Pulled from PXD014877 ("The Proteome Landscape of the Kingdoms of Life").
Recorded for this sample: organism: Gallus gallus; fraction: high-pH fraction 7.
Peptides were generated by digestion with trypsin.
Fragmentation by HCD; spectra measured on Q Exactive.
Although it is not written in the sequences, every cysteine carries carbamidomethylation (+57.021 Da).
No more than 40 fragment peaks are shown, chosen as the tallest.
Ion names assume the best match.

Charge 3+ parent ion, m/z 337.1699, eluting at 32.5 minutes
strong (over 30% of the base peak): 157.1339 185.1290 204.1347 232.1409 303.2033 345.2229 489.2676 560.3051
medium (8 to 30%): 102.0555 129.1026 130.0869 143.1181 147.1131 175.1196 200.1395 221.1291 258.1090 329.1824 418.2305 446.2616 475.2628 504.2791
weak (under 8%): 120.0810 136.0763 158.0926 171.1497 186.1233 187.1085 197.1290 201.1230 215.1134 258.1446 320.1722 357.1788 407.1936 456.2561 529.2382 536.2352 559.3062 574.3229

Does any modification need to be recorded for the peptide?
No reportable modification.

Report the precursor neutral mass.
1008.488 Da, the result of (m/z minus 1.00728) times 3.

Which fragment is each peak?
175.1196  y1 +R
232.1409  y2 +G
345.2229  y3 +L
407.1936  b3 +KYD
536.2352  b4 +E
158.0926  y1-NH3
215.1134  y2-NH3
456.2561  y4-H2O
102.0555  imm E
136.0763  imm Y

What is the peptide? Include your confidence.
KYDEELGR (confidence 99%)

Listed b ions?
b3 and b4.